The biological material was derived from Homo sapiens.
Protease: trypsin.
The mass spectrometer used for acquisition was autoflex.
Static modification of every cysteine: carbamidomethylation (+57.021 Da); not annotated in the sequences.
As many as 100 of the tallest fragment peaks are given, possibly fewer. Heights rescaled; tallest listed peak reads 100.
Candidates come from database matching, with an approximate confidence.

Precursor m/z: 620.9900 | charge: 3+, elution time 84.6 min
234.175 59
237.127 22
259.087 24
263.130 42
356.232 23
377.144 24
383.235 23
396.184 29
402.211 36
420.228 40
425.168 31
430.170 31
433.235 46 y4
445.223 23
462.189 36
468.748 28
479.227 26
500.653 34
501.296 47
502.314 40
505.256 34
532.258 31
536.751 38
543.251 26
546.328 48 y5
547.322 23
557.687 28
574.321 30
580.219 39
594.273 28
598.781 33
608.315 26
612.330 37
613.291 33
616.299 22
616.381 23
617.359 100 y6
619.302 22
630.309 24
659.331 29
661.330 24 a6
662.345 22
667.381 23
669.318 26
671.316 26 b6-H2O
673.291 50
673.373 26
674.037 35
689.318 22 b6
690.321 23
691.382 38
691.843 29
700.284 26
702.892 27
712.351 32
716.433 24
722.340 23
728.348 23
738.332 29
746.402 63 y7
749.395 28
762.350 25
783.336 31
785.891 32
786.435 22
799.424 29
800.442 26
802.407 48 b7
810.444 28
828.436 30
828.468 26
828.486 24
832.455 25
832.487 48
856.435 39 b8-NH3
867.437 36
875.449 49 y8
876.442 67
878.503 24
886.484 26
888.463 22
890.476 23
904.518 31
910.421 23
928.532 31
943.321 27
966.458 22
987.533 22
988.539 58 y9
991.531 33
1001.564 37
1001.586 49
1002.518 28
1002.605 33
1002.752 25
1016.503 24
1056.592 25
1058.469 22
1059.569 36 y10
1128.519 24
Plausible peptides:
1. QGNEIFLALEEAISAQK: 98%
Theoretical neutral mass: 1859.9629 Da | Cleavages seen: 8 of 16 | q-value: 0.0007 | Source protein: Docking protein 2 (DOK2, O60496) | Protein's organism: Homo sapiens | Residues the ladder does not order: Q1-F6, S14-K17